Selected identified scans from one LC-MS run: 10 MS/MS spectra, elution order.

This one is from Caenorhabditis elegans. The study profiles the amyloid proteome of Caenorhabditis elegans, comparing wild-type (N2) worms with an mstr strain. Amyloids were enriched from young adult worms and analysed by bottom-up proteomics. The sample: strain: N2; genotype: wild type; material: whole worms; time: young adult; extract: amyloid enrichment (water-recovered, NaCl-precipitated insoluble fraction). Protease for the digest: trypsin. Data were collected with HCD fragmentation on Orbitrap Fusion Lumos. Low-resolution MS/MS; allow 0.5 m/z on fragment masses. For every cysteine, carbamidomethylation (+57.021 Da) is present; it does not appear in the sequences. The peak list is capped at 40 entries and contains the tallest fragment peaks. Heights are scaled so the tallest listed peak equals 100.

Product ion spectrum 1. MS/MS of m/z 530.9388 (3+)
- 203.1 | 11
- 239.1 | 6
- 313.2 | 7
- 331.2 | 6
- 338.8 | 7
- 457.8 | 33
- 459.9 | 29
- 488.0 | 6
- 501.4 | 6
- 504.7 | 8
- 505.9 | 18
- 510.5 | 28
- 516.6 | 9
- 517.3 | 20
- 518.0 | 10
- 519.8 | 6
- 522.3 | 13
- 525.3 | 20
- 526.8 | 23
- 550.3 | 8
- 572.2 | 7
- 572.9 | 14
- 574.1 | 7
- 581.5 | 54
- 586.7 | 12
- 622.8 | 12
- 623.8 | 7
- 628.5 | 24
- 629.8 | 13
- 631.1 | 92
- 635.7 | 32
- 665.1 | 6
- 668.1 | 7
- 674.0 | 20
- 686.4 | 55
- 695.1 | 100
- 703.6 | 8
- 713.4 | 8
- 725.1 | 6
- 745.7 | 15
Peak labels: y5^2 338.8, y7^2 +IE 459.9, y8^2 +D 517.3, y9^2 +Q 581.5, y11^2 +QV 695.1, y12^2 +T 745.7, b2 +TT 203.1, y10^2 or b11^2 631.1
Rank 1: TTQVQDIEGCKRR, 0.99
Chemical formula: C63H111N23O23S
Precursor mass error: +0.1 ppm
Bonds covered: 6 of 12
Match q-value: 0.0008

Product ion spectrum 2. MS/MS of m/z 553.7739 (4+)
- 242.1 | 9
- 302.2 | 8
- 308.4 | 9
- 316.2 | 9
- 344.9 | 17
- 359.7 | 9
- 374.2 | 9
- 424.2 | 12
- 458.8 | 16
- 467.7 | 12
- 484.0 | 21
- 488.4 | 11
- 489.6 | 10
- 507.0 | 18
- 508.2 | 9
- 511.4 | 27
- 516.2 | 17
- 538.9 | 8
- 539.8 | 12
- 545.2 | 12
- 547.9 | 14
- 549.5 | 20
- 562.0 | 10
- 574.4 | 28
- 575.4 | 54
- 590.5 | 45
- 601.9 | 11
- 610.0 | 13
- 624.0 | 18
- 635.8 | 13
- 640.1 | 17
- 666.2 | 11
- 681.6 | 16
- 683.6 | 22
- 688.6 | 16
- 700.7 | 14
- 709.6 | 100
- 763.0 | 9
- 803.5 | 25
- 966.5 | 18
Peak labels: y3 +KAR 374.2, y4 +N 488.4, y5 +S 575.4, y6 +I 688.6, y6^2 344.9, y7 +D 803.5, y8 +Y 966.5, y8^2 484.0, y10^2 +GV 562.0, y11^2 +G 590.5, y12^2 +V 640.1, y13^2 +S 683.6, y19^3 681.6, b3 +GIH 308.4, b6^2 +GEH 316.2, b7^2 +S 359.7, b8^2 +E 424.2, b9^2 +S 467.7, b12^2 +VGG 574.4, b13^2 +V 624.0, b15^2 +YD 763.0, parent-18^4 549.5
Rank 1: GIHGEHSESVGGVYDISNKAR, 0.99
Chemical formula: C93H146N30O33
Precursor mass error: -0.2 ppm
Bonds covered: 15 of 20
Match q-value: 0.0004

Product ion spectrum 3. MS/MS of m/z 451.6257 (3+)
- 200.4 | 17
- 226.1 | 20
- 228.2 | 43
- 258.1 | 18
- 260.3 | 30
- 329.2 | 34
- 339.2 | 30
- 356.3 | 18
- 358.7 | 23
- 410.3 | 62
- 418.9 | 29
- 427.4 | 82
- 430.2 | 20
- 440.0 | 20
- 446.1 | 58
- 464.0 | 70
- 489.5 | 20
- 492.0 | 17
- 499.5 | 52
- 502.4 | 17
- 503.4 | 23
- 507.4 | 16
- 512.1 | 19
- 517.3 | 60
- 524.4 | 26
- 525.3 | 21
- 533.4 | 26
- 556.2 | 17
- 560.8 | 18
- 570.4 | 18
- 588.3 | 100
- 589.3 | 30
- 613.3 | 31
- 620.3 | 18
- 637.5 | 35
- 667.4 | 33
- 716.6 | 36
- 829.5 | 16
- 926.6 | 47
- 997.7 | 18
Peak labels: y2 +IK 260.3, y4 +VA 430.2, y5 +S 517.3, y6 +A 588.3, y7 +K 716.6, y7^2 358.7, y8 +L 829.5, y9 +P 926.6, y9^2 464.0, y10 +A 997.7, y10^2 499.5, y11^2 +I 556.2, y12^2 +N 613.3, b3 +KNI 356.3, b4 +A 427.4, b5 +P 524.4, b6 +L 637.5, b8^2 +KA 418.9, b10^2 +SV 512.1, y6-18 570.4, b2-17 226.1, b3-17 339.2, b5-17 507.4, parent-18^3 446.1, y6 isotope 589.3
Rank 1: KNIAPLKASVAIK, 0.99
Chemical formula: C62H113N17O16
Precursor mass error: +0.1 ppm
Bonds covered: 11 of 12
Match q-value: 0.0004

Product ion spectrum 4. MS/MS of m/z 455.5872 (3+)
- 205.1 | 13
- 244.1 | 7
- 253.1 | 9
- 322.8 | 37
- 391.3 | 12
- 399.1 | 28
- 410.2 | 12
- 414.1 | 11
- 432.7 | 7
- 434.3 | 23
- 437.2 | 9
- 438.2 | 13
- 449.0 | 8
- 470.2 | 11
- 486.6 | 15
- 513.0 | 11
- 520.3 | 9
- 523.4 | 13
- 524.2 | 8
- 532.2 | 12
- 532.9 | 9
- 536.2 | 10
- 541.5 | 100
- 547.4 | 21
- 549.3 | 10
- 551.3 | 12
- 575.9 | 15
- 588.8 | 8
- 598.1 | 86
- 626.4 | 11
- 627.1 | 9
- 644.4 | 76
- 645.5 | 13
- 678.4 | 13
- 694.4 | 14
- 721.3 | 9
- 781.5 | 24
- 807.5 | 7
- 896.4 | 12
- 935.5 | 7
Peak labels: y3 +QMR 434.3, y4 +L 547.4, y5 +P 644.4, y5^2 322.8, y6 +H 781.5, y6^2 391.3, y7 +D 896.4, y7^2 449.0, y8^2 +K 513.0, y9^2 +G 541.5, y10^2 +L 598.1, y10^3 399.1, b7 721.3, y5-18 626.4, y5 isotope 645.5
Rank 1: GLLGKDHPLQMR, 0.99
Chemical formula: C59H101N19O16S
Precursor mass error: +0.2 ppm
Bonds covered: 8 of 11
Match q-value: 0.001

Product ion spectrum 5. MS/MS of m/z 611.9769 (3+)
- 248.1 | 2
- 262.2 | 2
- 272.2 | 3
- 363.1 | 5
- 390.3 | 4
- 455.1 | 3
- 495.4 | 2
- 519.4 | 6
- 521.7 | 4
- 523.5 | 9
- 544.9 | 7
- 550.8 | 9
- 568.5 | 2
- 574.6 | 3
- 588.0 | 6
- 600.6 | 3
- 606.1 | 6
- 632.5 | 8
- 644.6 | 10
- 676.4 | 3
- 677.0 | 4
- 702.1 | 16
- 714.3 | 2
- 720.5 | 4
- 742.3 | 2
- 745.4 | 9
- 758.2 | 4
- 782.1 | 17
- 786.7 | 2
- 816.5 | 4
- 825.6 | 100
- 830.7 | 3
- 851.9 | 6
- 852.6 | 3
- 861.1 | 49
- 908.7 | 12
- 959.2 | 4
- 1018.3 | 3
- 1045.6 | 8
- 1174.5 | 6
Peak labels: y2 +SR 262.2, y3 +K 390.3, y4 +E 519.4, y5 +L 632.5, y6 +L 745.4, y7 +Y 908.7, y8 +H 1045.6, y8^2 523.5, y9^2 +E 588.0, y10^2 +I 644.6, y11^2 +D 702.1, y12^2 +C 782.1, y13^2 +S 825.6, y13^3 550.8, y14^2 +A 861.1, b3 +LAS 272.2, b14^2 830.7, y13-18^2 816.5
Rank 1: LASCDIEHYLLEKSR, 0.99
Chemical formula: C79H128N22O26S
Precursor mass error: -0.1 ppm
Bonds covered: 14 of 14
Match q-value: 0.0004

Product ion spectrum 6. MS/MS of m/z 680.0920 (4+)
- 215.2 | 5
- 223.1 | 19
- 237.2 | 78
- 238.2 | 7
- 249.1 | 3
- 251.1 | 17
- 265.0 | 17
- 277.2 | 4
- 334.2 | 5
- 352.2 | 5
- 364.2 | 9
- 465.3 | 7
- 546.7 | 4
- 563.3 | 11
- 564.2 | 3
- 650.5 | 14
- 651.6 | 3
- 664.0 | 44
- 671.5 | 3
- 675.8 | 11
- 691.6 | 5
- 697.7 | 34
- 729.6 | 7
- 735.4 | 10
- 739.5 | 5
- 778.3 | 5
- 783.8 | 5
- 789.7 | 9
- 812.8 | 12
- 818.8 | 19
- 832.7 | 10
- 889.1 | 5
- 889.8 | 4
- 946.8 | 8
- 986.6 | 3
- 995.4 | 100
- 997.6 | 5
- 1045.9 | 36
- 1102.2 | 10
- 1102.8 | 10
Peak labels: y4 563.3, y5 +S 650.5, y6 +K 778.3, y12^2 739.5, y13^2 +W 832.7, y14^2 +L 889.1, y15^2 +D 946.8, y16^2 +P 995.4, y16^3 664.0, y17^2 +T 1045.9, y17^3 697.7, y18^2 +L 1102.2, y18^3 735.4, y19^3 +Y 789.7, y20^3 +S 818.8, b2 +TY 265.0, b3 +S 352.2, b3-18 334.2, a2 237.2, y20-18^3 or y20-17^3 812.8, y4 isotope 564.2, y5 isotope 651.6
Rank 1: TYSYLTPDLWKEEALEKSPYQR, 0.99
Chemical formula: C125H185N29O39
Precursor mass error: +0.2 ppm
Bonds covered: 12 of 21
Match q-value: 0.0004

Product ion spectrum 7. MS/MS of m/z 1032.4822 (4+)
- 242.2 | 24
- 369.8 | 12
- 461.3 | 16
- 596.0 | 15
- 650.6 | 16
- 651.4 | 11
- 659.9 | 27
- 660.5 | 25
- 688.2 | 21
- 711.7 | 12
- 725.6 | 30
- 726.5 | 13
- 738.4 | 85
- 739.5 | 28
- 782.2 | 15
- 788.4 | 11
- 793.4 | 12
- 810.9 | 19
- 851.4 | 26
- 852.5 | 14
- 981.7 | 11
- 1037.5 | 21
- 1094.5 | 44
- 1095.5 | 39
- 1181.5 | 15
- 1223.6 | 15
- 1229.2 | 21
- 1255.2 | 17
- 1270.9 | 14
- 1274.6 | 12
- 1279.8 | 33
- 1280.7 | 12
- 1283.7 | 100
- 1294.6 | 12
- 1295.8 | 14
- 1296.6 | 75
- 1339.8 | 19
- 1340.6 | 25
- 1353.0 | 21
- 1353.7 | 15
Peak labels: y6 738.4, y6^2 369.8, y7 +L 851.4, y9 +GE 1037.5, y10 +G 1094.5, y11 +E 1223.6, y12 +A 1294.6, y21^2 1181.5, y24^2 +IGF 1339.8, b2 +LQ 242.2, b11^2 596.0, b13^2 +AG 659.9, b14^2 +M 725.6, b25^2 1353.0, y4-17 461.3, y6 isotope 739.5, y7 isotope 852.5
Rank 1: LQSGTNRFASQAGMIGFGTCRNTTFEAEGGELPYEAMK, 0.90
Chemical formula: C176H272N50O59S3
Precursor mass error: +0.3 ppm
Bonds covered: 12 of 37
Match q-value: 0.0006

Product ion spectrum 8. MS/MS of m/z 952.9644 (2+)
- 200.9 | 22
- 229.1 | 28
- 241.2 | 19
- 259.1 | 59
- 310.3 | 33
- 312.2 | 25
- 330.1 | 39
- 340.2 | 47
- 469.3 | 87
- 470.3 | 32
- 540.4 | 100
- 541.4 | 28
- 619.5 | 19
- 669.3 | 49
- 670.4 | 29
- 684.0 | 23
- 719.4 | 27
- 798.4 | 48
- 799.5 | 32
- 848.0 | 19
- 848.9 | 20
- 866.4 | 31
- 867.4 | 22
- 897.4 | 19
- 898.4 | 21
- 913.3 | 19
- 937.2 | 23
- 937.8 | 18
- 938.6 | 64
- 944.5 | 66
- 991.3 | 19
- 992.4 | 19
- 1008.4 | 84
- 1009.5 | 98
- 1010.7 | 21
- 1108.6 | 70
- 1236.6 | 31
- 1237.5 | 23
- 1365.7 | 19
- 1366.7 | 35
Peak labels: y2 +YK 310.3, y7 866.4, y8 +A 937.8, y9 +A 1008.4, y11 +EV 1236.6, y12 +E 1365.7, y15^2 +EEA 848.0, b3 +(pyro)-QVE 340.2, b4 +E 469.3, b5 +A 540.4, b6 +E 669.3, b7 +E 798.4, b8 +V 897.4, b11-18 1108.6, a3 312.2, b4 isotope 470.3, b5 isotope 541.4, b7 isotope 799.5, y7 isotope 867.4, y11 isotope 1237.5
Rank 1: (pyro)-QVEEAEEVAASNLNKYK, 0.99
Chemical formula: C82H129N21O31
Precursor mass error: -1.1 ppm
Bonds covered: 10 of 16
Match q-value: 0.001

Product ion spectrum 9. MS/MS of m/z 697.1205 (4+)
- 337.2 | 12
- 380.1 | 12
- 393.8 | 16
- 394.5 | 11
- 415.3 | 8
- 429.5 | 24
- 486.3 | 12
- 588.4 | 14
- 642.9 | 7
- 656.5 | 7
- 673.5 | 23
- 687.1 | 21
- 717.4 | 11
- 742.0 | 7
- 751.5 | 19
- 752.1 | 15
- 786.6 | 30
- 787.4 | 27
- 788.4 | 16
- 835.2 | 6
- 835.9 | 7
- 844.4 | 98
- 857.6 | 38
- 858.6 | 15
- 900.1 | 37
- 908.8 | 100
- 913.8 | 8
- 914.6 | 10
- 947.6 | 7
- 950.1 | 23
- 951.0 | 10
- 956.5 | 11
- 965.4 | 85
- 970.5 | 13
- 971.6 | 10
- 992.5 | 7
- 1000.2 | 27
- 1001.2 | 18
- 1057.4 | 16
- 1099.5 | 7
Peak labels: y5 588.4, y6 +E 717.4, y12^2 687.1, y13^2 +E 751.5, y15^2 +NA 844.4, y16^2 +E 908.8, y17^2 +L 965.4, y19^2 +LA 1057.4, b5 673.5, b5^2 337.2, b6 +L 786.6, b6^2 393.8, b7 +A 857.6, b7^2 429.5, b8 +L 970.5, b8^2 486.3, b11^2 +ENA 642.9, b16^2 950.1, y15-18^2 835.2, b3-17 415.3, b5-17 656.5, b7 isotope 858.6
Rank 1: FRQIQLALENAEERAEVAENSLVR, 0.99
Chemical formula: C119H197N37O40
Precursor mass error: +0.4 ppm
Bonds covered: 10 of 23
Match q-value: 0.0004

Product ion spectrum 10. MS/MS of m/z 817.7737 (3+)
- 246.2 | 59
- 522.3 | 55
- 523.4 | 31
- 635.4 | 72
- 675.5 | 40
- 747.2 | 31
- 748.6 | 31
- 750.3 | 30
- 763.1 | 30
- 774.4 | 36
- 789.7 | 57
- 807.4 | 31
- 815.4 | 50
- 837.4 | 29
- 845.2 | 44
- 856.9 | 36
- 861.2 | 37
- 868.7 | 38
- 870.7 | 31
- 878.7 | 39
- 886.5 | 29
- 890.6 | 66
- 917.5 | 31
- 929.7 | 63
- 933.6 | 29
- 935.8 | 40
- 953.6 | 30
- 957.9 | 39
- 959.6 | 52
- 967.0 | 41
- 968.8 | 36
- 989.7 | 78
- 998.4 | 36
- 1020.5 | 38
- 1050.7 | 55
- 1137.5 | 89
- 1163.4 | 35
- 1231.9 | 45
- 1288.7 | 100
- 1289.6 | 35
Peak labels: y2 +KV 246.2, y4 +FE 522.3, y5 +L 635.4, y6 +I 748.6, y9 +GIA 989.7, y12 +GGQ 1231.9, y13 +G 1288.7, b6 675.5, b9 +GSA 890.6, b10 +C 1050.7, y13 isotope 1289.6
Rank 1: NVKYGIGSACIGGGQGIAILFEKV, 0.90
Chemical formula: C110H179N29O32S
Precursor mass error: +0.0 ppm
Bonds covered: 10 of 23
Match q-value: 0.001